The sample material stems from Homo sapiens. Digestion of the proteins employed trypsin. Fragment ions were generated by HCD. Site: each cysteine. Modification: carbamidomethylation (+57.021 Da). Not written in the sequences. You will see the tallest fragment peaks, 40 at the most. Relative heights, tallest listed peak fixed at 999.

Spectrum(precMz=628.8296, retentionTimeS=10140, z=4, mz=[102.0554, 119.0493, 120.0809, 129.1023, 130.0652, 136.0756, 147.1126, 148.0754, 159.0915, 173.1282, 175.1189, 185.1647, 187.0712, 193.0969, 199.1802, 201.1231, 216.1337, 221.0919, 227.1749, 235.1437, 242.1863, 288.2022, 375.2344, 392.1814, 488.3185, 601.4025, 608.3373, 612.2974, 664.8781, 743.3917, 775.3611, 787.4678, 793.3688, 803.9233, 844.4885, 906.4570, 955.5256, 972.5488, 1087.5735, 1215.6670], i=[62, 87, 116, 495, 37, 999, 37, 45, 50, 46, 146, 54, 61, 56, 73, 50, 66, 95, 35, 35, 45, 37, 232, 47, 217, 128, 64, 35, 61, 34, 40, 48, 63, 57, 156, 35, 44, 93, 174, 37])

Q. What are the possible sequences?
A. YGEDSKLIYDLKDQGGELLSLR, 0.99

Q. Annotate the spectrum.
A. 102.0554 E immonium, 136.0756 Y immonium, 173.1282 internal LS-CO, 175.1189 y(1), 187.0712 internal GE, 193.0969 a(2), 199.1802 internal LI-CO, 201.1231 internal LS, 216.1337 internal SK, 221.0919 b(2), 227.1749 internal LI, 242.1863 internal KL, 288.2022 y(2), 375.2344 y(3), 392.1814 internal IYD, 488.3185 y(4), 601.4025 y(5), 608.3373 y(11)^2, 664.8781 y(12)^2, 775.3611 b(7)-H2O, 787.4678 y(7), 793.3688 b(7), 803.9233 y(14)^2, 844.4885 y(8), 906.4570 b(8), 955.5256 y(9)-NH3, 972.5488 y(9), 1087.5735 y(10), 1215.6670 y(11)

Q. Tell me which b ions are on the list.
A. b2, b7 and b8.

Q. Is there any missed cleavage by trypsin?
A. 2 skipped, after K6 and K12.

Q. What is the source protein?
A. Histidine--tRNA ligase, cytoplasmic (HARS1, P12081), residues 107 to 128.